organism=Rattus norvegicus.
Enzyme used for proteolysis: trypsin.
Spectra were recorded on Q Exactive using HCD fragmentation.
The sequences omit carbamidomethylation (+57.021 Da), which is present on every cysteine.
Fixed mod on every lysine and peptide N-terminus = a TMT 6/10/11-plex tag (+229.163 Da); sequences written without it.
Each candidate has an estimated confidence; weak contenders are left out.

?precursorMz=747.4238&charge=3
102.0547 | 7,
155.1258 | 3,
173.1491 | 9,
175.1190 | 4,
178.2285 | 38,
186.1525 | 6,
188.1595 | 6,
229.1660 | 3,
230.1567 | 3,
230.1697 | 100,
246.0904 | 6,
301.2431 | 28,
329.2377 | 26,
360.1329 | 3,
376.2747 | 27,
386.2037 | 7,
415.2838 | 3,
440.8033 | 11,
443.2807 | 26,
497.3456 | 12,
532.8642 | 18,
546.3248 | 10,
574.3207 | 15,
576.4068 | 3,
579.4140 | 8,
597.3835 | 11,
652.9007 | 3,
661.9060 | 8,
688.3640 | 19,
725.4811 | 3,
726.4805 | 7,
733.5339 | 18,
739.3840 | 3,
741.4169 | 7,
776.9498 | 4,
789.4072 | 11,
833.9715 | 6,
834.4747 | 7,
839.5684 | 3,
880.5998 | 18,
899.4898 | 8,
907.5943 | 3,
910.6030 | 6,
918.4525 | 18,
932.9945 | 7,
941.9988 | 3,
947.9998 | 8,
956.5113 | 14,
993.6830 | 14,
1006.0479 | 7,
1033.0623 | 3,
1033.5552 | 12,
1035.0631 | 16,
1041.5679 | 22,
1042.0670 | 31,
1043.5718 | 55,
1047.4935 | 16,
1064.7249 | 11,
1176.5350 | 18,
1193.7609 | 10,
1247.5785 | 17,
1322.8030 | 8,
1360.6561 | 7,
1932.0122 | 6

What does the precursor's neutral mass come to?
2239.250 Da = 3 × (m/z − 1.00728).

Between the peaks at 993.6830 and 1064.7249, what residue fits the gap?
The match is alanine (A): gap 71.0419, residue mass 71.0371.

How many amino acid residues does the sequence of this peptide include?
Peptide length = 13 residues.

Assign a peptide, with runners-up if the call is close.
1) VNMNTEEEALFKK (0.99)

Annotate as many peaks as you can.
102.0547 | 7 [immonium E],
155.1258 | 3 [?],
173.1491 | 9 [?],
175.1190 | 4 [?],
178.2285 | 38 [?],
186.1525 | 6 [?],
188.1595 | 6 [?],
229.1660 | 3 [?],
230.1567 | 3 [?],
230.1697 | 100 [cleaved tag],
246.0904 | 6 [int. NM],
301.2431 | 28 [a1],
329.2377 | 26 [b1],
360.1329 | 3 [int. NMN],
376.2747 | 27 [y1],
386.2037 | 7 [?],
415.2838 | 3 [a2],
440.8033 | 11 [y3²⁺],
443.2807 | 26 [b2],
497.3456 | 12 [y4²⁺],
532.8642 | 18 [y5²⁺],
546.3248 | 10 [a3],
574.3207 | 15 [b3],
576.4068 | 3 [?],
579.4140 | 8 [?],
597.3835 | 11 [y6²⁺],
652.9007 | 3 [y7-H2O²⁺],
661.9060 | 8 [y7²⁺],
688.3640 | 19 [b4],
725.4811 | 3 [?],
726.4805 | 7 [?],
733.5339 | 18 [y2],
739.3840 | 3 [?],
741.4169 | 7 [precursor-H2O³⁺],
776.9498 | 4 [y9²⁺],
789.4072 | 11 [b5],
833.9715 | 6 [y10²⁺],
834.4747 | 7 [y10²⁺ iso1],
839.5684 | 3 [?],
880.5998 | 18 [y3],
899.4898 | 8 [y11²⁺],
907.5943 | 3 [?],
910.6030 | 6 [?],
918.4525 | 18 [b6],
932.9945 | 7 [b12²⁺],
941.9988 | 3 [?],
947.9998 | 8 [y12-NH3²⁺],
956.5113 | 14 [y12²⁺],
993.6830 | 14 [y4],
1006.0479 | 7 [?],
1033.0623 | 3 [?],
1033.5552 | 12 [?],
1035.0631 | 16 [?],
1041.5679 | 22 [?],
1042.0670 | 31 [?],
1043.5718 | 55 [?],
1047.4935 | 16 [b7],
1064.7249 | 11 [y5],
1176.5350 | 18 [b8],
1193.7609 | 10 [y6],
1247.5785 | 17 [b9],
1322.8030 | 8 [y7],
1360.6561 | 7 [b10],
1932.0122 | 6 [?]

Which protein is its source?
L-lactate dehydrogenase C chain (Ldhc, P19629), residues 306 to 318.

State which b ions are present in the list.
b1, b2, b3, b4, b5, b6, b7, b8, b9, b10 and b12.